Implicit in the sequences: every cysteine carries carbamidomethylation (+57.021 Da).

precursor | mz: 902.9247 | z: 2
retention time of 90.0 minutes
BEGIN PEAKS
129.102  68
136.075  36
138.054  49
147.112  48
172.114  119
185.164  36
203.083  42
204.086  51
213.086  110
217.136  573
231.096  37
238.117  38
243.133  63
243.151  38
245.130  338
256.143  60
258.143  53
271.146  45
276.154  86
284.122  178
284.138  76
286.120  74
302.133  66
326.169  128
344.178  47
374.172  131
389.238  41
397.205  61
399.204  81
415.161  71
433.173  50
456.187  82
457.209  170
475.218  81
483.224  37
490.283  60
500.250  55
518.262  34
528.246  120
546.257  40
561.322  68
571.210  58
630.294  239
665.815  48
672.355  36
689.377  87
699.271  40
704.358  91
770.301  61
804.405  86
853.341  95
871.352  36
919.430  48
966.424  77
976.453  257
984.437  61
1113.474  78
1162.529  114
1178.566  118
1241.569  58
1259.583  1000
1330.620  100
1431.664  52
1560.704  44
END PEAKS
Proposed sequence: MIETAPWGDDQATIEK (confidence 0.99)
Mods: none
Elemental formula: C78H121N19O28S
Bonds covered: 14 of 15
Protein: Desmoplakin (DSP, A0A671Y523)
Precursor neutral mass: 1803.835 Da
Assigned peaks:
BEGIN PEAKS
129.102  68 <y1-H2O>
136.075  36 <none>
138.054  49 <none>
147.112  48 <y1>
172.114  119 <none>
185.164  36 <none>
203.083  42 <none>
204.086  51 <none>
213.086  110 <ET-H2O internal>
217.136  573 <a2>
231.096  37 <ET internal>
238.117  38 <none>
243.133  63 <IE internal>
243.151  38 <none>
245.130  338 <b2>
256.143  60 <PW-CO internal>
258.143  53 <y2-H2O>
271.146  45 <none>
276.154  86 <y2>
284.122  178 <ETA-H2O internal>
284.138  76 <PW internal>
286.120  74 <none>
302.133  66 <ETA internal>
326.169  128 <IET-H2O internal>
344.178  47 <IET internal>
374.172  131 <b3>
389.238  41 <y3>
397.205  61 <none>
399.204  81 <none>
415.161  71 <none>
433.173  50 <none>
456.187  82 <PWGD internal>
457.209  170 <b4-H2O>
475.218  81 <b4>
483.224  37 <none>
490.283  60 <y4>
500.250  55 <none>
518.262  34 <a5>
528.246  120 <b5-H2O>
546.257  40 <b5>
561.322  68 <y5>
571.210  58 <PWGDD internal>
630.294  239 <y11²⁺>
665.815  48 <y12²⁺>
672.355  36 <y6-NH3>
689.377  87 <y6>
699.271  40 <PWGDDQ internal>
704.358  91 <none>
770.301  61 <none>
804.405  86 <y7>
853.341  95 <none>
871.352  36 <none>
919.430  48 <y8>
966.424  77 <none>
976.453  257 <y9>
984.437  61 <none>
1113.474  78 <none>
1162.529  114 <y10>
1178.566  118 <none>
1241.569  58 <y11-H2O>
1259.583  1000 <y11>
1330.620  100 <y12>
1431.664  52 <y13>
1560.704  44 <y14>
END PEAKS

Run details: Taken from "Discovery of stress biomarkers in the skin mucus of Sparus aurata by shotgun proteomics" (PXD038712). The analysed material came from Sparus aurata. Experimental condition: material: skin mucus; treatment: hypoxia. The peptides come from proteins digested with trypsin. Acquisition was done on Q Exactive.